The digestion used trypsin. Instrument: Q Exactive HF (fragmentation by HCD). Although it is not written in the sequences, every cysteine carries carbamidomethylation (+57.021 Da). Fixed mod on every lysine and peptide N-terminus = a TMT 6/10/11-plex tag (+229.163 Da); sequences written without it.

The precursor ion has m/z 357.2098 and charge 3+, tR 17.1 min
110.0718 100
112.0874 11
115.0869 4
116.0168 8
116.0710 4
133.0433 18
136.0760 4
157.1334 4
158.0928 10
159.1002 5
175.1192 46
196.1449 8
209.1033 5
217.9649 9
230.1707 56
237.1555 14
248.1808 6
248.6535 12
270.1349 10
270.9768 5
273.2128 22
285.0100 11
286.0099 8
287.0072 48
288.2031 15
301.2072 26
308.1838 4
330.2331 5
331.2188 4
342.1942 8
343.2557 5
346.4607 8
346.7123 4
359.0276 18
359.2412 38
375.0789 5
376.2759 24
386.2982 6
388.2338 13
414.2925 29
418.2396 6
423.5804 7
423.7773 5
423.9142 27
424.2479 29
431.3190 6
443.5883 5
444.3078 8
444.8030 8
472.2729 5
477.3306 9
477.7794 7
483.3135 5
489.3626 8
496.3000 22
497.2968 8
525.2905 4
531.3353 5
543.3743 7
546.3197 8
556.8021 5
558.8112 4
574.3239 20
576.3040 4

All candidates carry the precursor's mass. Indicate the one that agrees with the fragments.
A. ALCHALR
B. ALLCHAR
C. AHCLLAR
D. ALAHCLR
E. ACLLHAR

The peptide is ALCHALR (A). The b and y ions that match come to 8 for A, 3 for B, 3 for C, 4 for D and 5 for E.

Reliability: confident
Peak labels:
110.0718  immonium H
230.1707  whole tag
175.1192  y(1)
359.2412  y(3)
414.2925  b(2)
301.2072  b(1)
273.2128  a(1)
496.3000  y(4)
574.3239  b(3)
133.0433  immonium C(cam)
288.2031  y(2)
248.6535  y(4)^2
112.0874  immonium R-NH3
158.0928  y(1)-NH3
386.2982  a(2)
209.1033  HA internal